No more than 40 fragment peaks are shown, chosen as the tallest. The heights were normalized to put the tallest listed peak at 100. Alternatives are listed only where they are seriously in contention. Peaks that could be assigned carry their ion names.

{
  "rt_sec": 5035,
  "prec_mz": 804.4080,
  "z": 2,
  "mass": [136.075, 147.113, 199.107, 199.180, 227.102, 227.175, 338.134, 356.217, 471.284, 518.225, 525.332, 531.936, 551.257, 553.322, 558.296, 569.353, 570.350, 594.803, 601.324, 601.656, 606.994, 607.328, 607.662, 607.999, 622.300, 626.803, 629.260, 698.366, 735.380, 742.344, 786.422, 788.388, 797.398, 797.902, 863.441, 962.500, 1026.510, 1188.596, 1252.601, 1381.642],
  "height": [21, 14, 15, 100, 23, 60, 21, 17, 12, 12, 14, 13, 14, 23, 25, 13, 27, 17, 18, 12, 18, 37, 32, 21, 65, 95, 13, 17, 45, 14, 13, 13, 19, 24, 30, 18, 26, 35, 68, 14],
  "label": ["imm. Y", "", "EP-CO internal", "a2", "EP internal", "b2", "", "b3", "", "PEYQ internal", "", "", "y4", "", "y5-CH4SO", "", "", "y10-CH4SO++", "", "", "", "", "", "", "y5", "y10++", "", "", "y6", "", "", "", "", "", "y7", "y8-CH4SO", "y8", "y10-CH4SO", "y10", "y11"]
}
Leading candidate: LIEPEYQIAM[Oxidation]TQR
Conf.: firm, 99%
Other candidates: none close
Modified residues: oxidation on M10; Theoretical neutral mass: 1606.8025 Da; Backbone bonds with an ion: 7 of 12; Neutral mass: 1606.801 Da

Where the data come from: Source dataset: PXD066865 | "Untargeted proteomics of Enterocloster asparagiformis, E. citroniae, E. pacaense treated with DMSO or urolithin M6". Experimental condition: material: cell lysate; treatment: vehicle (DMSO); time: 4 h. enzyme=trypsin. Acquisition instrument: Orbitrap Fusion.